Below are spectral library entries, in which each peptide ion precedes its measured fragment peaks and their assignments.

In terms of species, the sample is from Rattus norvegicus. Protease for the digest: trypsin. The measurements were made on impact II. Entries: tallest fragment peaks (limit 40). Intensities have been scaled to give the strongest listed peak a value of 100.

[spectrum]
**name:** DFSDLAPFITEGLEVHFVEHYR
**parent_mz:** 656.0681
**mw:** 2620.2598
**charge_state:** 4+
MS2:
1728.86:8 = y14
1615.78:61 = y13
1515.74:21
1385.70:25 = y11
1086.54:34 = y8
987.48:49 = y7
894.40:8
850.41:28 = y6
808.40:49 = y13++
746.34:9 = b7
745.35:8
704.33:8
703.35:14 = y5
658.67:12
658.35:10 = y16+++
649.28:34 = b6
632.26:8
631.28:11 = b6-H2O
578.25:13 = b5
530.32:12
502.23:8
475.24:19 = y3
472.24:8
430.25:8
415.18:8
401.21:8
387.18:10
358.21:20
332.12:9 = b3-H2O
330.18:7
316.15:16
300.16:23 = internal DLA
288.11:10
269.15:11
263.10:19
245.12:16
235.11:100 = a2
233.17:8
217.13:22
200.07:10
Confidence: very high

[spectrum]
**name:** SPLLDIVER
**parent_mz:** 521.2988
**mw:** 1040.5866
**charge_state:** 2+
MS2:
920.50:14
857.51:47 = y7
840.36:33
811.44:28
744.42:100 = y6
681.34:13
680.36:15
631.34:78 = y5
600.36:20
596.29:27
563.22:24
539.37:13
516.31:49 = y4
498.31:14 = y4-H2O
494.27:20
436.23:47
433.22:44
411.26:12 = b4
408.23:12
405.21:21
386.94:13
342.63:17
341.21:24
326.13:13
325.24:16
310.17:13
298.18:12 = b3
294.15:17
287.14:13
280.17:14 = b3-H2O
249.13:13
244.16:21
230.15:14
226.12:16
213.09:20
212.10:19
209.09:36
201.12:15
185.09:17 = b2
183.15:52
Confidence: very high